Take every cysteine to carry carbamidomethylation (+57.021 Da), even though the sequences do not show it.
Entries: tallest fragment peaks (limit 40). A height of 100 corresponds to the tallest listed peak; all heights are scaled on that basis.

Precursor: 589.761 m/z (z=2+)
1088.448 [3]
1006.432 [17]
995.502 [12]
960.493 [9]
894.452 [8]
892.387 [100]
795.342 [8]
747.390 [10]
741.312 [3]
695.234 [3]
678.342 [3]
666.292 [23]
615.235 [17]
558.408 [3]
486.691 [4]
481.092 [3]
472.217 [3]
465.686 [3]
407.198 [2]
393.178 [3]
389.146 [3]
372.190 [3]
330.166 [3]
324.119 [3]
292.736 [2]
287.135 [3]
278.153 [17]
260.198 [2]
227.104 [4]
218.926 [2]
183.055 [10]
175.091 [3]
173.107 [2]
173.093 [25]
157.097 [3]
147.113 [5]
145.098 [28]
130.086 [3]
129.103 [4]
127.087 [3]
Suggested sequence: TANPESWDMK (firm, 99%)
Share of listed intensity explained: 66%
Bonds covered: 7 of 9
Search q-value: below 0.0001
Species: Trichoplusia ni
Neutral mass: 1177.507 Da
Matched peaks:
1088.448 [3] <unassigned>
1006.432 [17] <y8>
995.502 [12] <unassigned>
960.493 [9] <unassigned>
894.452 [8] <unassigned>
892.387 [100] <y7>
795.342 [8] <y6>
747.390 [10] <unassigned>
741.312 [3] <unassigned>
695.234 [3] <unassigned>
678.342 [3] <unassigned>
666.292 [23] <y5>
615.235 [17] <unassigned>
558.408 [3] <unassigned>
486.691 [4] <unassigned>
481.092 [3] <unassigned>
472.217 [3] <unassigned>
465.686 [3] <unassigned>
407.198 [2] <unassigned>
393.178 [3] <y3>
389.146 [3] <int(SWD)>
372.190 [3] <unassigned>
330.166 [3] <unassigned>
324.119 [3] <unassigned>
292.736 [2] <unassigned>
287.135 [3] <b3>
278.153 [17] <y2>
260.198 [2] <unassigned>
227.104 [4] <int(PE)>
218.926 [2] <unassigned>
183.055 [10] <unassigned>
175.091 [3] <unassigned>
173.107 [2] <unassigned>
173.093 [25] <b2>
157.097 [3] <unassigned>
147.113 [5] <y1>
145.098 [28] <a2>
130.086 [3] <y1-NH3>
129.103 [4] <y1-H2O>
127.087 [3] <unassigned>

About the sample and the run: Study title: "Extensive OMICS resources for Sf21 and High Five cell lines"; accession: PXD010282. The study's record names Spodoptera frugiperda and Trichoplusia ni. Sample conditions: strain: High Five; material: cells; extract: tryptic peptides, high pH reversed-phase prefractionated; method: MaxQuant Andromeda peak list, HCD FTMS. The protein sample was treated with trypsin for digestion. Fragments with a clear isotope pattern were recalculated as singly charged ions.